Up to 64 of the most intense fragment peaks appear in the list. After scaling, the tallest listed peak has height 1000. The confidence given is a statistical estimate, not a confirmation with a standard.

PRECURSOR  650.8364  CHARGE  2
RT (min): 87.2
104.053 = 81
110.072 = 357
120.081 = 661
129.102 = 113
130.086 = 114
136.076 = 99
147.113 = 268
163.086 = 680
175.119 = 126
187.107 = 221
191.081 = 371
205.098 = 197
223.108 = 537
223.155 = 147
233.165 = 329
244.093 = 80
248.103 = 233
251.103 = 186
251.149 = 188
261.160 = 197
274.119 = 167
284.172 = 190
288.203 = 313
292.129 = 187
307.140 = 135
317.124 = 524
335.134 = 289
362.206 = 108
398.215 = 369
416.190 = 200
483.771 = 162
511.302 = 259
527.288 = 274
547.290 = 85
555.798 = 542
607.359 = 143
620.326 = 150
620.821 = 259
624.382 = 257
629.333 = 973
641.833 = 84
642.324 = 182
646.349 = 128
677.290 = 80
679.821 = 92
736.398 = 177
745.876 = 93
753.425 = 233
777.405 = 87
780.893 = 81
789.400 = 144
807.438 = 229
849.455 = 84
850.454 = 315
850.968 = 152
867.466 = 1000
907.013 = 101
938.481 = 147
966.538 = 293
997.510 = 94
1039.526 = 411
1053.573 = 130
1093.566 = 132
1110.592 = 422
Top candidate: [+43.0058]-FGSVNELLNHK
Reliability: 0.99
Other contenders: -
Modified residues: carbamylation on the N-terminus; Organism: Homo sapiens; Precursor neutral mass: 1299.658 Da; Residues the ladder does not order: none
Annotation: y1 at 147.11 | y2 at 284.17 | y3 at 398.22 | y4 at 511.30 | y5 at 624.38 | y6 at 753.43 | y7 at 867.47 | y8 at 966.54 | y8^2+ at 483.77 | y9 at 1053.57 | y9^2+ at 527.29 | y10 at 1110.59 | y10^2+ at 555.80 | b1 at 191.08 | b2 at 248.10 | b3 at 335.13 | b6 at 677.29 | y1-18 at 129.10 | y1-17 at 130.09 | y5-17 at 607.36 | y6-17 at 736.40 | y7-18 at 849.46 | y10-17 at 1093.57 | y10-17^2+ at 547.29 | b3-18 at 317.12 | b4-18 at 416.19 | a1 at 163.09 | a3 at 307.14 | prec-18^2+ at 641.83 | prec-17^2+ at 642.32 | internal SV at 187.11 | internal NE at 244.09 | H immonium at 110.07 | F immonium at 120.08

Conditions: In terms of species, the sample is from Homo sapiens. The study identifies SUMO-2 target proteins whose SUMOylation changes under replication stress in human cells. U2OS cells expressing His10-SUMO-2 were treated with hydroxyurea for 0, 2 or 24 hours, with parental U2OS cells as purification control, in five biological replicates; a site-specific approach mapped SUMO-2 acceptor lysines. Sample details: strain: U2OS; treatment: hydroxyurea; time: 2 h; extract: His10-SUMO-2 conjugate purification (denaturing). Proteolytic enzyme: trypsin. The spectra were recorded with HCD fragmentation.